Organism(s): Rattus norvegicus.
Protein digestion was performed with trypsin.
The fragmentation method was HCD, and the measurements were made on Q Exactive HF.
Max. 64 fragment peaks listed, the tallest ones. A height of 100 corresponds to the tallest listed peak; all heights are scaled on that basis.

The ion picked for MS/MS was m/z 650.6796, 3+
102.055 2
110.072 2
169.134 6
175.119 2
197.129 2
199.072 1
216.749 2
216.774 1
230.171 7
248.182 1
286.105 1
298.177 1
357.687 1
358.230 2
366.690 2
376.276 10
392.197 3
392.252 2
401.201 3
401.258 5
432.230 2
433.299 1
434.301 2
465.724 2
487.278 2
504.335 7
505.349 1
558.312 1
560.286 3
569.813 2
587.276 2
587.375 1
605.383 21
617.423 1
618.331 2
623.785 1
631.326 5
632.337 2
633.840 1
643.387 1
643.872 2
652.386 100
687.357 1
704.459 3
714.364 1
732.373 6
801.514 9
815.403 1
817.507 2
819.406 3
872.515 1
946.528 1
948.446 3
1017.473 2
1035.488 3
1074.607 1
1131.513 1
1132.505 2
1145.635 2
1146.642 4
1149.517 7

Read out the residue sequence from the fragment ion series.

A neutral mass of 1949.017 Da follows from the precursor at m/z 650.6796 with charge 3+.

y series read C-terminus first; origin at water plus a proton (19.018):
y1 376.276: +357.258 = K(+229.16)
y2 504.335: +128.059 = Q
y3 605.383: +101.048 = T
y4 704.459: +99.076 = V
y5 801.514: +97.055 = P
What is left from the last y ion to MH+: 1148.51 = an unassigned stretch

b series, read from the N-terminus, starting from a proton (1.007):
b2 432.230: +431.223 = tentatively A + M, or D + S, after taking off the terminal +229.16, order unknown
b3 560.286: +128.056 = Q
b4 631.326: +71.040 = A
b5 732.373: +101.047 = T
b6 819.406: +87.033 = S
b7 948.446: +129.040 = E
b8 1035.488: +87.042 = S
b9 1149.517: +114.029 = N

Sequence with mass gaps: (431.223 Da)QATSESNPVTQK(+229.16).

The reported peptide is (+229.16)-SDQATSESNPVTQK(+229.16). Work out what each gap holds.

Gap 431.223 -> (+229.16)-SD (431.222)
The peptide's calculated mass is 1949.011 Da.

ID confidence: 99%
Ions assigned: {"605.38": "y3", "376.28": "y1", "801.51": "y5", "1149.52": "b9", "230.17": "whole tag", "504.34": "y2", "732.37": "b5", "631.33": "b4", "401.26": "y5++", "704.46": "y4", "560.29": "b3", "948.45": "b7", "1035.49": "b8", "819.41": "b6", "102.06": "imm(E)", "432.23": "b2", "1017.47": "b8-H2O", "392.25": "y5-H2O++", "1132.51": "b9-NH3", "298.18": "int(PVT)", "1131.51": "b9-H2O", "714.36": "b5-H2O", "587.38": "y3-H2O", "687.36": "y11-NH3++"}